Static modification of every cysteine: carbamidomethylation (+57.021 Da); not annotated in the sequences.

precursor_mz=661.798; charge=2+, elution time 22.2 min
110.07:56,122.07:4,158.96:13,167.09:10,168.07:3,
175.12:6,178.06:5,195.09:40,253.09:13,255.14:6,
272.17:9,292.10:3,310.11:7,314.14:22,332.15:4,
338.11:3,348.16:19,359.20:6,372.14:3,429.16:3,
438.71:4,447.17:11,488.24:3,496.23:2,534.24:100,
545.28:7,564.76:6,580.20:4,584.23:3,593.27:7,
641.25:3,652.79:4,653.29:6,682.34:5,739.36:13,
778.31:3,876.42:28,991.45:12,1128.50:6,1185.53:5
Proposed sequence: HGHDHGHWSPR
Chance of being right: 99%
Chemical formula: C57H75N23O15
Calculated monoisotopic mass: 1321.5813 Da
Matched intensity: 66%
Bond coverage: 10 of 10
Protein: Kininogen-1 (Kng1, O08677)
Precursor neutral mass: 1321.581 Da
Residues the ladder does not order: none
Explained peaks: 110.07 immonium H | 167.09 a2+ | 175.12 y1+ | 195.09 b2+ | 253.09 int HD | 255.14 y2-NH3+ | 272.17 y2+ | 310.11 int GHD | 314.14 b3-H2O+ | 332.15 b3+ | 359.20 y3+ | 429.16 b4-H2O+ | 438.71 y7++ | 447.17 b4+ | 496.23 y8++ | 545.28 y4+ | 564.76 y9++ | 584.23 b5+ | 593.27 y10++ | 641.25 b6+ | 652.79 precursor-H2O++ | 653.29 precursor-H2O++ M+1 | 682.34 y5+ | 739.36 y6+ | 778.31 b7+ | 876.42 y7+ | 991.45 y8+ | 1128.50 y9+ | 1185.53 y10+

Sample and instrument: This one is from Mus musculus. The proteins underwent trypsin digestion. Instrument of acquisition: Q Exactive.